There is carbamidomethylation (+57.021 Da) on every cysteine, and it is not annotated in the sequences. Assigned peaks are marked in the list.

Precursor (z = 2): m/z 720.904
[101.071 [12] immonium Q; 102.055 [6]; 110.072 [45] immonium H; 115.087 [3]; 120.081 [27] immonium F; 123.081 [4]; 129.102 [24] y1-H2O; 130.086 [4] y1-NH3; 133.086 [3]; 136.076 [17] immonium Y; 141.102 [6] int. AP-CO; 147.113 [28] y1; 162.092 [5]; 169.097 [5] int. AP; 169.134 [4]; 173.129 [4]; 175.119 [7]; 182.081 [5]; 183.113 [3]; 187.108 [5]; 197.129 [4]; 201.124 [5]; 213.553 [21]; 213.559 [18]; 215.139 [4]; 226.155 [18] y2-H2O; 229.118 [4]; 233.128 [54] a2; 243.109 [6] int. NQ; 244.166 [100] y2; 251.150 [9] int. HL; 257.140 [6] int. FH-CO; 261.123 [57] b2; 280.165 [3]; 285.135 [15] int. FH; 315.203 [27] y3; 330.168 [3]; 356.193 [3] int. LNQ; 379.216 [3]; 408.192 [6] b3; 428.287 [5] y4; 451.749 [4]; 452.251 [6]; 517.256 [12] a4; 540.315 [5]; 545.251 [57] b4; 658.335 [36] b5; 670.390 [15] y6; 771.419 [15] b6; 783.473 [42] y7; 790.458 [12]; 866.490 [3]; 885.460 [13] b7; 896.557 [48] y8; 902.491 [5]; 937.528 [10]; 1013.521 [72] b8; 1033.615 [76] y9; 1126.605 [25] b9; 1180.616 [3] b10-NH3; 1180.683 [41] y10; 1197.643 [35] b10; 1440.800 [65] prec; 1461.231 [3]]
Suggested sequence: (+26.02)-AYFHLLNQIAPK
Confidence: 85%
Monoisotopic mass: 1439.7925 Da
Backbone bonds with an ion: 10 of 11
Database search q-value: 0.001
Order taken from the database: A1-Y2

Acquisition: The specimen is from Homo sapiens. Sample details: strain: HEK293; material: cell lysate pull-down (bound fraction); extract: nanotrap immunoprecipitation. Proteolysis: trypsin. The instrument was Q Exactive HF. Peaks come from MaxQuant's processed lists, in which most multiply charged fragments are given as 1+.